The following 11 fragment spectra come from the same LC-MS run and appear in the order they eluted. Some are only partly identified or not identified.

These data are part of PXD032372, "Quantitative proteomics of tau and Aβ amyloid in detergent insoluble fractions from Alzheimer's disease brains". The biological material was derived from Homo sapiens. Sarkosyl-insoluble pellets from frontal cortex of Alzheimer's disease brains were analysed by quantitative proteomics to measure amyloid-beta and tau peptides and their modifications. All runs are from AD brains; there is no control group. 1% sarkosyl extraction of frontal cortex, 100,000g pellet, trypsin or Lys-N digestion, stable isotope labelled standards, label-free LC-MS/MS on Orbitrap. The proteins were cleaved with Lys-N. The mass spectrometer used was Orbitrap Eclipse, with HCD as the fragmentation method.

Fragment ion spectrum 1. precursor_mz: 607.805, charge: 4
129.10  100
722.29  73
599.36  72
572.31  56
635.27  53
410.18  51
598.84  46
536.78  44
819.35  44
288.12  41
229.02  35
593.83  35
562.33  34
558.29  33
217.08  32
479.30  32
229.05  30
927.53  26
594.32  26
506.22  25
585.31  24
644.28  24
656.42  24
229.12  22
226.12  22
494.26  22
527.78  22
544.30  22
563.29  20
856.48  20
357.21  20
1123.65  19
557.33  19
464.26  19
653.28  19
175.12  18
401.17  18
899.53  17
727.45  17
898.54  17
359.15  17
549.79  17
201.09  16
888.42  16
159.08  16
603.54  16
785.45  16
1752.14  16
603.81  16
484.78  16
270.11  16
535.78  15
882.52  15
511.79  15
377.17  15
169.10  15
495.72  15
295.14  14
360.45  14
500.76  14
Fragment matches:
mz,ion
377.17,y3
506.22,y4
635.27,y5
722.29,y6
819.35,y7
410.18,y7^2
653.28,y13^2
129.10,b2^2
898.54,b9
1123.65,b11
562.33,b11^2
401.17,y7-H2O^2
644.28,y13-H2O^2
603.54,prec-NH3^4
270.11,int(AES-H2O)
288.12,int(AES)
359.15,int(SSPS)
Candidates:
#1 KKLIAGAESPQPASGSSPSEEDRS [90%]
Modified residues: none
Formula: C100H166N30O40
Explained intensity: 36%

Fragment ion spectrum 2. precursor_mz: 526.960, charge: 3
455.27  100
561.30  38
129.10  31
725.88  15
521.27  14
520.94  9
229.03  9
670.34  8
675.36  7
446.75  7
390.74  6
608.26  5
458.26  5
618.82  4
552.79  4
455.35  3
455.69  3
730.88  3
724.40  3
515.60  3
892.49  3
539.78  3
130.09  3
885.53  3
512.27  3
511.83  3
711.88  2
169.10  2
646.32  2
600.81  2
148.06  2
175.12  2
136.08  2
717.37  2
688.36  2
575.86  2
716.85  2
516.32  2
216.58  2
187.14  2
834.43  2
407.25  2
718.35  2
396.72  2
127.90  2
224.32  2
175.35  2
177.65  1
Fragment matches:
mz,ion
148.06,y1
455.27,y8^2
561.30,y10^2
618.82,y11^2
675.36,y12^2
725.88,y13^2
458.26,b4
670.34,b6
892.49,y8-NH3
446.75,y8-NH3^2
552.79,y10-NH3^2
717.37,y13-NH3^2
169.10,int(PA)
Candidates:
#1 KTLDPDPAIRRPAE [90%]
Modified residues: none
Formula: C68H115N21O22
Explained intensity: 59%

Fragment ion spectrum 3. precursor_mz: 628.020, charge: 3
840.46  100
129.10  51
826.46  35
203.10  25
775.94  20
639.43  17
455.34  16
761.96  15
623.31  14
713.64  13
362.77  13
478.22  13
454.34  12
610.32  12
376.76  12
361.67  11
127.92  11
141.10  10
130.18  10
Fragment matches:
mz,ion
639.43,b6
376.76,b7^2
775.94,b13^2
840.46,b14^2
Candidates:
#1 KRAAVLLEQERQQEIA [90%]
Modified residues: none
Formula: C80H140N26O26
Explained intensity: 36%

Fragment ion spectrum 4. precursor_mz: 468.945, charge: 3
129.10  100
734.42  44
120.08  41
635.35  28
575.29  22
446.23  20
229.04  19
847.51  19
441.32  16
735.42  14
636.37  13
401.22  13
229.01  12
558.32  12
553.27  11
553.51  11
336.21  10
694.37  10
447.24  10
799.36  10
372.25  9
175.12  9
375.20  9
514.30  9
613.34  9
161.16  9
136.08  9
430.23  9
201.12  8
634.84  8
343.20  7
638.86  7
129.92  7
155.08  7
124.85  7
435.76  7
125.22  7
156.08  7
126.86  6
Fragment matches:
mz,ion
635.35,y5
734.42,y6
847.51,y7
430.23,b4
558.32,b5
336.21,b6^2
136.08,immonium Y
Candidates:
#1 KDSVKLVVRYTP [90%]
Modified residues: none
Formula: C64H109N17O18
Explained intensity: 22%

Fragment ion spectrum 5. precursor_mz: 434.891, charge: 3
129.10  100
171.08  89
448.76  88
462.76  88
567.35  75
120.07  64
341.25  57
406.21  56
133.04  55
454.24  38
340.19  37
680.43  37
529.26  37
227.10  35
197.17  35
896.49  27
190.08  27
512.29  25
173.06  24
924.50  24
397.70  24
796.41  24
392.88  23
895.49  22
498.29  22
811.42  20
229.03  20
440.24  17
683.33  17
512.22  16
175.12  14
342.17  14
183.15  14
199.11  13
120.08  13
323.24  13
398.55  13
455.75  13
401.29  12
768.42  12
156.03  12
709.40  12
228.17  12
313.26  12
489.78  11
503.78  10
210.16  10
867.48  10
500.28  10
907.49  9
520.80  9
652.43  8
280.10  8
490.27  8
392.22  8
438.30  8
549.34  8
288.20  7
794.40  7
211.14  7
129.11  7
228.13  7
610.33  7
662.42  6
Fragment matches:
mz,ion
120.07,y1
280.10,y2
811.42,b6
406.21,b6^2
924.50,b7
462.76,b7^2
512.29,b8^2
794.40,b6-NH3
397.70,b6-NH3^2
907.49,b7-NH3
454.24,b7-NH3^2
503.78,b8-NH3^2
129.11,immonium R
133.04,immonium C(cam)
Candidates:
#1 KWDRPQIVC[Carbamidomethyl]T [90%]
Modified residues: carbamidomethylation on C9
Formula: C57H91N17O16S
Explained intensity: 28%
Probably co-isolated: KVIPELNG (2+, m/z 435.26): y2 190.08, b2 228.17, b3 341.25, y5 529.26, b5 567.35, b6 680.43

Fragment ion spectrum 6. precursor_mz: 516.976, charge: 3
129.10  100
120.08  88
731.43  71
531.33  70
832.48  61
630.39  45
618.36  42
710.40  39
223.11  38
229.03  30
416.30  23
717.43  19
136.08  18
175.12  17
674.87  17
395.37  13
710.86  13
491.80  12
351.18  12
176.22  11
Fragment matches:
mz,ion
175.12,y1
416.30,y3
630.39,y5
731.43,y6
832.48,y7
531.33,b5
618.36,b6
717.43,b7
120.08,immonium F
Candidates:
#1 KGVVFSVTTVDLKR [99%]
Modified residues: none
Formula: C70H121N19O20
Explained intensity: 59%

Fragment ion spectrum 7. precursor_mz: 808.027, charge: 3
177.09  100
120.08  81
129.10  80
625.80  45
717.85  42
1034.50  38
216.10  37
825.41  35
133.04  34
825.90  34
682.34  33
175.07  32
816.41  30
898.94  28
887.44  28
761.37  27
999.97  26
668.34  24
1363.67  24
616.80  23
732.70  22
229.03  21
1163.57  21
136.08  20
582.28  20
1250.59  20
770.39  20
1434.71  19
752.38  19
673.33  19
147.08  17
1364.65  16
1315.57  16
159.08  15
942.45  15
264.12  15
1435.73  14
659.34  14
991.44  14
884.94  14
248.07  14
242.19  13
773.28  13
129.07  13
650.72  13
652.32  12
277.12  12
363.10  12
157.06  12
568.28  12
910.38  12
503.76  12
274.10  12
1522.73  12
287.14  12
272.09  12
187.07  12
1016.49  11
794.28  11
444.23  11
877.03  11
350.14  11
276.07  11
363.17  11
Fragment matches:
mz,ion
177.09,y2
264.12,y3
773.28,y7
242.19,b2
887.44,b8
444.23,b8^2
1163.57,b10
582.28,b10^2
1250.59,b11
625.80,b11^2
1363.67,b12
682.34,b12^2
1434.71,b13
717.85,b13^2
761.37,b14^2
825.41,b15^2
898.94,b16^2
942.45,b17^2
999.97,b18^2
159.08,y2-H2O
1016.49,b9-H2O
616.80,b11-H2O^2
673.33,b12-H2O^2
752.38,b14-H2O^2
816.41,b15-H2O^2
991.44,b18-NH3^2
147.08,int(SS-CO)
157.06,int(SS-H2O)
175.07,int(SS)
187.07,int(GE)
216.10,int(SQ)
248.07,int(C[Carbamidomethyl]S)
274.10,int(SGE)
276.07,int(DC[Carbamidomethyl])
277.12,int(FE)
287.14,int(ASQ)
350.14,int(FSD)
363.10,int(SDC[Carbamidomethyl])
363.17,int(SQF)
120.08,immonium F
133.04,immonium C(cam)
Candidates:
#1 KIKSGEEDFESLASQFSDC[Carbamidomethyl]SSA [99%]
Modified residues: carbamidomethylation on C19
Formula: C101H156N26O41S
Explained intensity: 69%

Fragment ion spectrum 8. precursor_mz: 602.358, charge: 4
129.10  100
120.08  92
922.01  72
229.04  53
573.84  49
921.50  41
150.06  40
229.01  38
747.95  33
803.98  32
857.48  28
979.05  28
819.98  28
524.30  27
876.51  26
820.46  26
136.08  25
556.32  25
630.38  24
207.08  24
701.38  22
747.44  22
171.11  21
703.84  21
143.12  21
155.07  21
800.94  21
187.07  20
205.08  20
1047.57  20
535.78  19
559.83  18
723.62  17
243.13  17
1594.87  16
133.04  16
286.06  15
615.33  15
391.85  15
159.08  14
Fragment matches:
mz,ion
556.32,y5
747.44,y13^2
803.98,y14^2
701.38,b7
819.98,b15^2
876.51,b16^2
129.10,y1-H2O
Candidates:
#1 KTAVETAVLLLRIDDIVSGHKK [90%]
Modified residues: none
Formula: C107H188N30O32
Explained intensity: 22%

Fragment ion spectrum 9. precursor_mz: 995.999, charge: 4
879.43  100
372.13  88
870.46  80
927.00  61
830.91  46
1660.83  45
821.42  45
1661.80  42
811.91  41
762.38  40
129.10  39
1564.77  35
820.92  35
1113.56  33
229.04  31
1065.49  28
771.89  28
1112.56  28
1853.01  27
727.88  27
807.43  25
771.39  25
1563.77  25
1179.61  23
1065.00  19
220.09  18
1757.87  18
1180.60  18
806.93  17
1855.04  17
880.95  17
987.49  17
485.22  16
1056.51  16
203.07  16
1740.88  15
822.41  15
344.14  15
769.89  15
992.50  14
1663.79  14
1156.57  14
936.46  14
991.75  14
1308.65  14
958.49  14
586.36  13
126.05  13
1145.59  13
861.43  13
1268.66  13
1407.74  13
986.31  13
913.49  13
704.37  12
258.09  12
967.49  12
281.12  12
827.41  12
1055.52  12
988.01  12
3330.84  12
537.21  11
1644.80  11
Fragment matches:
mz,ion
220.09,y2
537.21,y4
1179.61,y9
1308.65,y10
1563.77,y13
1660.83,y14
830.91,y14^2
1757.87,y15
879.43,y15^2
936.46,y16^2
1065.00,y18^2
586.36,b5
1268.66,b11
727.88,b13^2
771.39,b14^2
820.92,b15^2
870.46,b16^2
1853.01,b17
927.00,b17^2
1055.52,b19^2
1112.56,b20^2
203.07,y2-NH3
822.41,y14-NH3^2
1740.88,y15-NH3
762.38,b14-H2O^2
811.91,b15-H2O^2
991.75,prec-NH3^4
258.09,int(PC[Carbamidomethyl])
372.13,int(PC[Carbamidomethyl]N)
485.22,int(LPC[Carbamidomethyl]N)
771.89,b14^2 iso1
821.42,b15^2 iso1
1564.77,y13 iso1
Candidates:
#1 KETVKPVEVEEGESVVLPC[Carbamidomethyl]NPPPSAEPLRIYWMNS [90%]
Modified residues: carbamidomethylation on C19
Formula: C177H278N44O56S2
Explained intensity: 65%

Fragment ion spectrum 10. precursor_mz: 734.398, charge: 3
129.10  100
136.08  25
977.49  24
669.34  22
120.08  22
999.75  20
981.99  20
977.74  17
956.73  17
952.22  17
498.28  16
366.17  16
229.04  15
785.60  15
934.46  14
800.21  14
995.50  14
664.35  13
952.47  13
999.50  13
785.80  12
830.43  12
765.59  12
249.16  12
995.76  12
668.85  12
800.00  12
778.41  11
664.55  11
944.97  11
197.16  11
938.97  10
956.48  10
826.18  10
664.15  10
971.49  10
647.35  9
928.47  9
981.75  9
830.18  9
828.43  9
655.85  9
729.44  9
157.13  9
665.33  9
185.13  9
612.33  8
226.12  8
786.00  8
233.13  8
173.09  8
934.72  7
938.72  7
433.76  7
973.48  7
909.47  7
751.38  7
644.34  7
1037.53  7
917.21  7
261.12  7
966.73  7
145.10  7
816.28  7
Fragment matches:
mz,ion
366.17,y3
665.33,y6
778.41,y7
729.44,b7
433.76,b8^2
498.28,b9^2
612.33,b11^2
655.85,b12^2
928.47,y17-NH3^2
136.08,immonium Y
Candidates:
#1 KLSSSIIHEIDSILGNKPYS [90%]
Modified residues: none
Formula: C98H161N25O32
Explained intensity: 15%

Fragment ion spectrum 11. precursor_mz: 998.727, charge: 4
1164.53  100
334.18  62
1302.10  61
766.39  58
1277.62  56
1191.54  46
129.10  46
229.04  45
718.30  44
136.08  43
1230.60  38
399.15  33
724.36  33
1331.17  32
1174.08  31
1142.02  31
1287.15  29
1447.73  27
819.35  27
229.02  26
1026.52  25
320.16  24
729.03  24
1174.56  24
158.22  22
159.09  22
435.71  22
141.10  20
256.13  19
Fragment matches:
mz,ion
718.30,y6
819.35,y7
1142.02,y20^2
1191.54,y21^2
766.39,b6
1164.53,b10
1277.62,b11
1447.73,b13
724.36,b13^2
256.13,int(TPG)
334.18,int(IGY)
399.15,int(PDAD)
136.08,immonium Y
159.09,immonium W
Candidates:
#1 KAFYQQPDADIIGYVASEEAFVKESKEETPGTEWE [60%]